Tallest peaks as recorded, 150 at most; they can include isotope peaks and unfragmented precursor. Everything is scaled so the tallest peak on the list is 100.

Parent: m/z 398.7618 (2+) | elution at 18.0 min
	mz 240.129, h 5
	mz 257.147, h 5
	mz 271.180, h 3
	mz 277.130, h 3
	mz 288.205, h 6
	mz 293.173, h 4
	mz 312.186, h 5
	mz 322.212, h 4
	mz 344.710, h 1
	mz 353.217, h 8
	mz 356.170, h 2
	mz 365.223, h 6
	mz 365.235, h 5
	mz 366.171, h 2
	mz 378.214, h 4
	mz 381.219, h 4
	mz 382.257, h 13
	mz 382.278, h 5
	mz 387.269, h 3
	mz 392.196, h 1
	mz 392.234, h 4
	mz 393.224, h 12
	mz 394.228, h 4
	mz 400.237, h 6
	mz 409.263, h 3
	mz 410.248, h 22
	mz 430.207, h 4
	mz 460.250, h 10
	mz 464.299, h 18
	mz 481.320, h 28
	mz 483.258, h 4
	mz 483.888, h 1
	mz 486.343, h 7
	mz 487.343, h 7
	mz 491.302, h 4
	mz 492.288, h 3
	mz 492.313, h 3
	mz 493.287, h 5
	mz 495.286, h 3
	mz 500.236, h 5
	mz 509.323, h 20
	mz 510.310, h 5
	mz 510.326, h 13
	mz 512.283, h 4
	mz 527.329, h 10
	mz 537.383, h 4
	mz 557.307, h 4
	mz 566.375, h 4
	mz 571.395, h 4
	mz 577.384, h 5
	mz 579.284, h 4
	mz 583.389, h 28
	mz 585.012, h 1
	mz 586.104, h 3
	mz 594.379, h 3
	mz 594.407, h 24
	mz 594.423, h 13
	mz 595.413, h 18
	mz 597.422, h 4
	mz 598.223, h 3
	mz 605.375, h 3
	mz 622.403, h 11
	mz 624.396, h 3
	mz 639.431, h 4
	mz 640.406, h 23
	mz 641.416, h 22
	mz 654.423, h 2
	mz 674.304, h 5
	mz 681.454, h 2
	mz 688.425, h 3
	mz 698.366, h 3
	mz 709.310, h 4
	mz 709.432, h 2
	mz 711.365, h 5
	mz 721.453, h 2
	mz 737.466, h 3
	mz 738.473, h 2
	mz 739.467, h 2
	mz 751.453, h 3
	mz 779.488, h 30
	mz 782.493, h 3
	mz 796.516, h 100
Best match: RGPVVLR
Confidence: 99%
Calculated monoisotopic mass: 795.5079 Da; Error: +1.4 ppm; Explained intensity: 56%; Bond coverage: 6 of 6; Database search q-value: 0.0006; Protein match: PAS-containing EAL phosphodiesterase (CCNA_01140, A0A0H3C782); Location: 75-81; Neutral mass: 795.509 Da
Peak annotations: 271.180 is y2-NH3+, 288.205 is y2+, 293.173 is b3-H2O+, 353.217 is internal-GPVV, 382.257 is a4+, 387.269 is y3+, 392.234 is b4-H2O+, 393.224 is b4-NH3+, 394.228 is b4-NH3+ isotope, 410.248 is b4+, 481.320 is a5+, 486.343 is y4+, 491.302 is b5-H2O+, 492.288 is b5-NH3+, 509.323 is b5+, 510.326 is b5+ isotope, 566.375 is y5-NH3+, 583.389 is y5+, 594.407 is a6+, 595.413 is a6+ isotope, 605.375 is b6-NH3+, 622.403 is b6+, 640.406 is y6+, 796.516 is p+

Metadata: Sample source (organism): Caulobacter vibrioides NA1000. Digestion: trypsin. MS/MS acquired on timsTOF Pro.